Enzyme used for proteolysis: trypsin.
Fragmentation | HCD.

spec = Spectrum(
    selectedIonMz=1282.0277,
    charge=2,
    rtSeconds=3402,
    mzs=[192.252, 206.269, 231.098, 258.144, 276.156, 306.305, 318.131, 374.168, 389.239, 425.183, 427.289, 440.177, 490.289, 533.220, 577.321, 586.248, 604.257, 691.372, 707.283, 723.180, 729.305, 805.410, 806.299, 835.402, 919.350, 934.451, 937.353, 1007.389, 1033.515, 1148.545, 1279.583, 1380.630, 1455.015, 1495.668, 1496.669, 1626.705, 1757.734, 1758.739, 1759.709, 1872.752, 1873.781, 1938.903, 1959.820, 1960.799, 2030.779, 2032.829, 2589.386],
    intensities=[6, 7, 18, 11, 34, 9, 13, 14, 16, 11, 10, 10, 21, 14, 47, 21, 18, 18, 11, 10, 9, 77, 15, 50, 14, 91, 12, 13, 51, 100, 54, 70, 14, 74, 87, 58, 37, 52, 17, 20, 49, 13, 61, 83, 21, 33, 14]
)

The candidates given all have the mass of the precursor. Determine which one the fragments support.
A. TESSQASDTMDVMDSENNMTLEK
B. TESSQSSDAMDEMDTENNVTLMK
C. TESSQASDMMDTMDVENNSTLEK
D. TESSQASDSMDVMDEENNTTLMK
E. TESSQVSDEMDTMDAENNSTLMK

C fits best. b and y ions matched to peaks: 10 for A, 4 for B, 21 for C, 7 for D and 3 for E.

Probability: 99%
Identified fragments: 231.098 (b2); 258.144 (y2-H2O); 276.156 (y2); 318.131 (b3); 374.168 (int SSQA); 389.239 (y3); 490.289 (y4); 533.220 (b5); 577.321 (y5); 586.248 (b6-H2O); 604.257 (b6); 691.372 (y6); 805.410 (y7); 919.350 (b9-H2O); 934.451 (y8); 937.353 (b9); 1033.515 (y9); 1148.545 (y10); 1279.583 (y11); 1380.630 (y12); 1495.668 (y13); 1496.669 (y13 13C); 1626.705 (y14); 1757.734 (y15); 1758.739 (y15 13C); 1872.752 (y16); 1959.820 (y17)